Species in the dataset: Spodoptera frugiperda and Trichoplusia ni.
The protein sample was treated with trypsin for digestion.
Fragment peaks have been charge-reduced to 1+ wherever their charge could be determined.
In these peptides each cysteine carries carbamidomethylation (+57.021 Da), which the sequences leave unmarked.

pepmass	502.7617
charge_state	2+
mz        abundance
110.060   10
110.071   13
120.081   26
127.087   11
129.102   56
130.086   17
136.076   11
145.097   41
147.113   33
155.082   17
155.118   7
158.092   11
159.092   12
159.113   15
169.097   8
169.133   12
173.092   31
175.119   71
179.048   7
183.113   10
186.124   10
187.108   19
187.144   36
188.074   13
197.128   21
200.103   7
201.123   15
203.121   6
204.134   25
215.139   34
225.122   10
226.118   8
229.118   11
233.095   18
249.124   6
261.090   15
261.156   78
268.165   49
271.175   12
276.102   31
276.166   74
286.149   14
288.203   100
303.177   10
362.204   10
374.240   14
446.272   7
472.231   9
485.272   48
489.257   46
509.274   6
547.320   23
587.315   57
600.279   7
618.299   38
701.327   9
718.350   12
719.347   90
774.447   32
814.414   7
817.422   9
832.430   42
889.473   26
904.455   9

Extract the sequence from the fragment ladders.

At charge 2+, a precursor m/z of 502.7617 gives a neutral mass of 1003.509 Da.

Stepping through the y ions from the C-terminus, beginning from water plus a proton (19.018):
y1 175.119: +156.101 = R
y2 303.177: +128.058 = Q
y3 489.257: +186.080 = W
y4 618.299: +129.042 = E
y5 719.347: +101.048 = T
y6 832.430: +113.083 = L/I
Last y ion to MH+: 172.09 = a gap that could be A + T

From these steps alone: <gap 172.09>LTEWQR. Mass does not tell L from I, so L stands for either.

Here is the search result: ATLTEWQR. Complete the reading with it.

172.09 = AT (calculated 172.085)
Whole peptide: calculated 1003.509 Da, measured 1003.509.

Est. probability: 0.99
Peaks accounted for: 719.347 = y5, 175.119 = y1, 268.165 = b3-18, 489.257 = y3, 832.430 = y6, 145.097 = a2, 618.299 = y4, 173.092 = b2, 155.082 = b2-18, 286.149 = y2-17, 159.092 = Imm-W, 158.092 = y1-17, 303.177 = y2, 472.231 = y3-17, 814.414 = y6-18